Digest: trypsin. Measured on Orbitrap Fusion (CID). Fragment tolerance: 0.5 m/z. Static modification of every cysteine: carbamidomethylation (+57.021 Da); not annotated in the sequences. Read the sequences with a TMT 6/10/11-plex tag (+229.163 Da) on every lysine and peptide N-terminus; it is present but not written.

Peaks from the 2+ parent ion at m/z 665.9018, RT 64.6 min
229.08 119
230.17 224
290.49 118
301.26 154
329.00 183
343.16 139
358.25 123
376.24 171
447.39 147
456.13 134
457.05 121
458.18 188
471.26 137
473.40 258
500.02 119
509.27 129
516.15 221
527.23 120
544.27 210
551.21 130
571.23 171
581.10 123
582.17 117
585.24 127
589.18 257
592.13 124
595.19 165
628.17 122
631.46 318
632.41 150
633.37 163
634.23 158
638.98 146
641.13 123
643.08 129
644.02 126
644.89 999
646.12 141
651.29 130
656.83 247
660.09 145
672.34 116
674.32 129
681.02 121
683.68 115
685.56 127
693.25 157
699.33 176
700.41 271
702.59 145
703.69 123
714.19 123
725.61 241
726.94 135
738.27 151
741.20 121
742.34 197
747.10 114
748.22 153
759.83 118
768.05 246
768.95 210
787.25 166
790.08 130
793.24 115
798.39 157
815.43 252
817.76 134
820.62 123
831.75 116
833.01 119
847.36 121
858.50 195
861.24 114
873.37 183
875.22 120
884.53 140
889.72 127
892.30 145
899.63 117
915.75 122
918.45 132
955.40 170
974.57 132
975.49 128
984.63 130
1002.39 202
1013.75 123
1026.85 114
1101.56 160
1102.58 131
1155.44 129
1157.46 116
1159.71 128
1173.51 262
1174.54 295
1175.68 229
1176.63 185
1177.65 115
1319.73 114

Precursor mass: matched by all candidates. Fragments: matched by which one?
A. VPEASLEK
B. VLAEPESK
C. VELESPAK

C

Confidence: 0.99
Fragment annotation: 631.46 [y4], 700.41 [b4], 656.83 [precursor-H2O^2+], 544.27 [y3], 1002.39 [y7], 458.18 [b2], 329.00 [b1], 873.37 [y6], 376.24 [y1], 571.23 [b3], 955.40 [b7], 787.25 [b5], 301.26 [a1], 632.41 [y4 isotope], 447.39 [y2], 884.53 [b6], 358.25 [y1-H2O]